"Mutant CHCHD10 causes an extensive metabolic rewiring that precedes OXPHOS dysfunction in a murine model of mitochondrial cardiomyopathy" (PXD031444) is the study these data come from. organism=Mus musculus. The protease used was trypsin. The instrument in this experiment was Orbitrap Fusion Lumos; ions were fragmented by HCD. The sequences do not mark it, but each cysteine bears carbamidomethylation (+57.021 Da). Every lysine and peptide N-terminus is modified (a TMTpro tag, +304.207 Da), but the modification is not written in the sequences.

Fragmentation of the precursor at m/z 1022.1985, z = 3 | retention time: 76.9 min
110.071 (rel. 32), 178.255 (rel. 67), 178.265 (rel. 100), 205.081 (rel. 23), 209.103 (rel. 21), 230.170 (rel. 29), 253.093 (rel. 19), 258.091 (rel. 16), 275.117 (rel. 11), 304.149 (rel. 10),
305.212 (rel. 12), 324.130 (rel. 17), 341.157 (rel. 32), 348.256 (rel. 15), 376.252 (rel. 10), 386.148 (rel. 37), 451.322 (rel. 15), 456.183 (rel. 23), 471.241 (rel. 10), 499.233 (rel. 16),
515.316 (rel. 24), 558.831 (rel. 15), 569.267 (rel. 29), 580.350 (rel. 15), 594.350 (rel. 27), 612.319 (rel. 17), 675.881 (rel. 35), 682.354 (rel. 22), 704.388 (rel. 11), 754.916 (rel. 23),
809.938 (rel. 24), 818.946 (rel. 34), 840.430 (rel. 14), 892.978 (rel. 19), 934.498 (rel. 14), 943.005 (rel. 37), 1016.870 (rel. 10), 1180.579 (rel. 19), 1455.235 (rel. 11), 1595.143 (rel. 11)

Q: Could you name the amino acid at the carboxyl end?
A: Asparagine (N)

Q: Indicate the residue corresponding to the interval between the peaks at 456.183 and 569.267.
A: A gap of 113.084 fits leucine or isoleucine (L/I), residue mass 113.084.

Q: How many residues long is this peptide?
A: 21 residues long.

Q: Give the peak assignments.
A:
341.157	y3 +HAN
456.183	y4 +D
569.267	y5 +L
682.354	y6 +L
1180.579	y10
515.316	b3 2+ +KYE
558.831	b4 2+ +S
594.350	b5 2+ +A
675.881	b6 2+ +Y
704.388	b7 2+ +G
754.916	b8 2+ +T
818.946	b9 2+ +Q
943.005	b11 2+ +FT
324.130	y3-NH3
809.938	b9-H2O 2+
934.498	b11-NH3 2+
209.103	internal-HA
253.093	internal-DH
258.091	internal-PC
386.148	internal-PCQ
499.233	internal-PCQL
612.319	internal-PCQLL
110.071	immonium H

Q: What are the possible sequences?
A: KYESAYGTQFTPCQLLLDHAN, 99%

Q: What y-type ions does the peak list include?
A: y3, y4, y5, y6 and y10.

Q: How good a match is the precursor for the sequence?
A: The mass error is +3.8 ppm, as the calculated m/z is 1022.1946.

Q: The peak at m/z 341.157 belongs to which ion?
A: m/z 341.157 is due to y3, that is, the last 3 residues (HAN), charge 1+.

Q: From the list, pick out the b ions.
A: b3, b4, b5, b6, b7, b8, b9 and b11.